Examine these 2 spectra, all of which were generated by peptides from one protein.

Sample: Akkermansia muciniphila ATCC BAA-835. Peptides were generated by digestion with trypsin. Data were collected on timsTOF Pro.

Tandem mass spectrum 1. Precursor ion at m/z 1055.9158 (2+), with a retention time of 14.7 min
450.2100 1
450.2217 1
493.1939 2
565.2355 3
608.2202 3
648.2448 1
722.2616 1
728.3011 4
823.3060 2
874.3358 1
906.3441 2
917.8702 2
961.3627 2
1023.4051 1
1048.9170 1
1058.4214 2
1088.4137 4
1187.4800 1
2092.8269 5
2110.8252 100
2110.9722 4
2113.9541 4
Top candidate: FESEDGGTTVEC[Carbamidomethyl]AYDSMGR
Reliability: 99%
Interpreted peaks: 450.2100 (y(4)); 565.2355 (y(5)); 728.3011 (y(6)); 1088.4137 (y(9)); 1187.4800 (y(10)); 874.3358 (y(16)^2); 917.8702 (y(17)^2); 493.1939 (b(4)); 608.2202 (b(5)); 722.2616 (b(7)); 823.3060 (b(8)); 906.3441 (b(9)-H2O); 2110.8252 (p)

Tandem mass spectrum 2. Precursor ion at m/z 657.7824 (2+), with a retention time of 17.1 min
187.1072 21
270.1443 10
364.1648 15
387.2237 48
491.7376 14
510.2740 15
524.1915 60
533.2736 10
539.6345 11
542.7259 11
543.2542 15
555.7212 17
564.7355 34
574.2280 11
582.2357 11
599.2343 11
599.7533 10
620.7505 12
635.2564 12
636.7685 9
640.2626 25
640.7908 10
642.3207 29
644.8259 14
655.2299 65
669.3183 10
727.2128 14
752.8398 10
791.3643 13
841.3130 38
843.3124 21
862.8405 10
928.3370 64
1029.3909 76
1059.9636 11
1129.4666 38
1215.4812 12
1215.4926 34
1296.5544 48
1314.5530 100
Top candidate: VSVTSWMC[Carbamidomethyl]C[Carbamidomethyl]GK
Reliability: 99%
Interpreted peaks: 364.1648 (y(3)); 524.1915 (y(4)); 655.2299 (y(5)); 841.3130 (y(6)); 928.3370 (y(7)); 1029.3909 (y(8)); 564.7355 (y(9)^2); 1215.4926 (y(10)); 187.1072 (b(2)); 387.2237 (b(4)); 791.3643 (b(7)); 555.7212 (y(9)-H2O^2); 599.2343 (y(10)-H2O^2); 642.3207 (b(6)-H2O); 1314.5530 (p)

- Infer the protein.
  YD repeat protein (Amuc_1143, B2UR84).